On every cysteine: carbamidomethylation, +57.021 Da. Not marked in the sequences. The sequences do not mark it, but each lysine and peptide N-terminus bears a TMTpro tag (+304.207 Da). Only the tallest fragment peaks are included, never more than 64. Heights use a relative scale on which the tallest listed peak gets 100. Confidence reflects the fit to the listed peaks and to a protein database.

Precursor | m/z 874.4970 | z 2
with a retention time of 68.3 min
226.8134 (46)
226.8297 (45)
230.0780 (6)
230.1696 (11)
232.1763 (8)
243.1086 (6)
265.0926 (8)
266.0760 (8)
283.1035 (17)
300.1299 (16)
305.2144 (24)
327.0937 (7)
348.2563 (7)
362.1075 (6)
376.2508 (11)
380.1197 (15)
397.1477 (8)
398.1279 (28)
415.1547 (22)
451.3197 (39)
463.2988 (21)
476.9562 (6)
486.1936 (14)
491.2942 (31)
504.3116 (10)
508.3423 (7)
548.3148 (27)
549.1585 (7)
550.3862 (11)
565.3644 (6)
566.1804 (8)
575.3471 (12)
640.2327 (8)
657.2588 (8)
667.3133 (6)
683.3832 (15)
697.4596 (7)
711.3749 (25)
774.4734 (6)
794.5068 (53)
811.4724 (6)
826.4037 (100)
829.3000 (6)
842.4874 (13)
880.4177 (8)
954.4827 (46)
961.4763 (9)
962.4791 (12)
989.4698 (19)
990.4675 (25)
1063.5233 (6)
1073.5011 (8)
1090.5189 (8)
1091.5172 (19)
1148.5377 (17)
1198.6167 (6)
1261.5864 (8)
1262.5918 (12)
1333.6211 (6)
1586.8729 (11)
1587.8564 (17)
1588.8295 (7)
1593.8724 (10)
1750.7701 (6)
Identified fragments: 451.3197 is y1+, 550.3862 is y2+, 697.4596 is y3+, 794.5068 is y4+, 376.2508 is b1+, 504.3116 is b2+, 575.3471 is b3+, 954.4827 is b6+, 1198.6167 is b8+, 348.2563 is a1+, 305.2144 is tag ion
Peptide: AQATYDPFVK
Estimated probability: 0.99
Mods: only the fixed ones
Chemical formula: C69[13C]14H128N14[15N]4O22
Precursor error: -0.4 ppm
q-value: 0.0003
Protein match: HTTM domain-containing protein (Bd2868, Q6MJB3)
Location: 309-318
Precursor neutral mass: 1746.979 Da
Residues whose order the peaks leave open: T4-D6

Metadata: The sample originates from Bdellovibrio bacteriovorus HD100. Experimental condition: strain: HD100 and K-12 MG1655; material: cell pellet; genotype: wild type; medium: Ca/HEPES buffer. Digested with trypsin. Source instrument: Orbitrap Fusion Lumos.